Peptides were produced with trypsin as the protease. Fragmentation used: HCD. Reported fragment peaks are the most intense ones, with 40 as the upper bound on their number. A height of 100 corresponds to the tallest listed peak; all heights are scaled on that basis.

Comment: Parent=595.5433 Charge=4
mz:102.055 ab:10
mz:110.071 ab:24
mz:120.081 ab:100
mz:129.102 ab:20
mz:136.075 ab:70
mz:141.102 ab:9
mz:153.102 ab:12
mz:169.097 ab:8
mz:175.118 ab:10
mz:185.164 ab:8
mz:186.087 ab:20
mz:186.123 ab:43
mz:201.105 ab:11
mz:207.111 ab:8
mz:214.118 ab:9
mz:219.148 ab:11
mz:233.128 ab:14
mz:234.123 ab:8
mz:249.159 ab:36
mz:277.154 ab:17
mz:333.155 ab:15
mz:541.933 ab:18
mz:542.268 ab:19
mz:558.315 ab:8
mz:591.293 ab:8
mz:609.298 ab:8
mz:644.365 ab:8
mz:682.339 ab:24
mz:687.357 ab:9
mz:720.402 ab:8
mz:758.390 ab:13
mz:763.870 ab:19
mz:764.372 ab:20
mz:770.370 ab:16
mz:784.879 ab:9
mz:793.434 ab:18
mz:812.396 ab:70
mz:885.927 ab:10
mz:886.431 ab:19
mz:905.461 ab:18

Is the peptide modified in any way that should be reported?
No modifications to list.

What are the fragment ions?
imm. E = 102.055 | imm. H = 110.071 | imm. F = 120.081 | imm. Y = 136.075 | y1 = 175.118 | int. AN = 186.087 | a2 = 249.159 | b2 = 277.154 | int. ANF = 333.155 | y14^3 = 541.933 | y14^3+i = 542.268 | y4 = 558.315 | b5 = 609.298 | y12^2 = 682.339 | y5 = 687.357 | y6 = 758.390 | y13^2 = 763.870 | y13^2+i = 764.372 | y14^2 = 812.396 | y15^2 = 885.927 | y15^2+i = 886.431 | y7 = 905.461

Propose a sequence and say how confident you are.
IYANFFPYGDASKFAEHVFR
Confidence: 0.99